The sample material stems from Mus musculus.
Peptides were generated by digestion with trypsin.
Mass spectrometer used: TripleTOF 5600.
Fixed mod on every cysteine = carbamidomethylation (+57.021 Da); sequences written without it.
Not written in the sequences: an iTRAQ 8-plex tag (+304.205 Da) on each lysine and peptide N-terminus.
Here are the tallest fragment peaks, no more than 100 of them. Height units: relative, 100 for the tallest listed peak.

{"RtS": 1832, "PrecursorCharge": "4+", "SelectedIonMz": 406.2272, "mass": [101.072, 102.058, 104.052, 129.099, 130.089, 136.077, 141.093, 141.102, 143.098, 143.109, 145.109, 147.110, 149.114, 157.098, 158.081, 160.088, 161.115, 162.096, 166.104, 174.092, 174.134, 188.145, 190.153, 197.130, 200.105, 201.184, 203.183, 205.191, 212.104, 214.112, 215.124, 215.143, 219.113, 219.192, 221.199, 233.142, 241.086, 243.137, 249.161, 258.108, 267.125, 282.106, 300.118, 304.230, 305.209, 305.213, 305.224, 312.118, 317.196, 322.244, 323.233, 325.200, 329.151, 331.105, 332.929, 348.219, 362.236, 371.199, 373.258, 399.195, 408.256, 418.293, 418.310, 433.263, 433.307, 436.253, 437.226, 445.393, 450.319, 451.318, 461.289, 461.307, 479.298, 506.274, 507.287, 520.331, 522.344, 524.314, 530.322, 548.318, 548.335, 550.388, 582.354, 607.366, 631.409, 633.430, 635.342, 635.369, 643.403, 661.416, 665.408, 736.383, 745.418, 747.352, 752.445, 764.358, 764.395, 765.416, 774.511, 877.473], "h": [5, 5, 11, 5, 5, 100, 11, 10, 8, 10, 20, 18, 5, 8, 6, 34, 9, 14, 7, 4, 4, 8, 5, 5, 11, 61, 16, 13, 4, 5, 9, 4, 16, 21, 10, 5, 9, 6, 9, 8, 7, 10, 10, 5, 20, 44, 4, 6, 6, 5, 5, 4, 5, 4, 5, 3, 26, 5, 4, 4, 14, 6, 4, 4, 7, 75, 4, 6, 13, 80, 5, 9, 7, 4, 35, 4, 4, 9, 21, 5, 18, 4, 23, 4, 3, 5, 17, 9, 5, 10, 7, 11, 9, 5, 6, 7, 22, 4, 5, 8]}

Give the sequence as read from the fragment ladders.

The uncharged mass of the precursor at m/z 406.2272 (4+) is 1620.880 Da.

Start at 19.018 (water plus a proton) and follow the y series from the C-terminus:
y1 451.318: +432.300 = K(+304.21)
y2 582.354: +131.036 = M
y3 745.418: +163.064 = Y
MH+ - last y ion: 876.47 = a gap, not read here

b ladder, read from the N-terminal end, beginning with a proton (1.007):
b1 436.253: +435.246 = M with the terminal +304.21
b2 507.287: +71.034 = A
b3 635.342: +128.055 = Q
b4 764.395: +129.053 = E
b5 877.473: +113.078 = L/I
How far from the last b ion to MH+ minus water? 726.40 = a gap, not read here

Matched to MAQELYMK, 1620.883 Da calc. The masses do not tell L from I, so that choice is not read from the ladders.

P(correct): 99%
Assigned peaks: imm(Q) 101.072, imm(M) 104.052, imm(Y) 136.077, tag ion 305.213, a1 408.256, y1-18 433.307, b1 436.253, y1 451.318, a2 479.298, b2 507.287, y2 582.354, a3 607.366, b3 635.342, y3 745.418, b4-17 747.352, b4 764.395, b5 877.473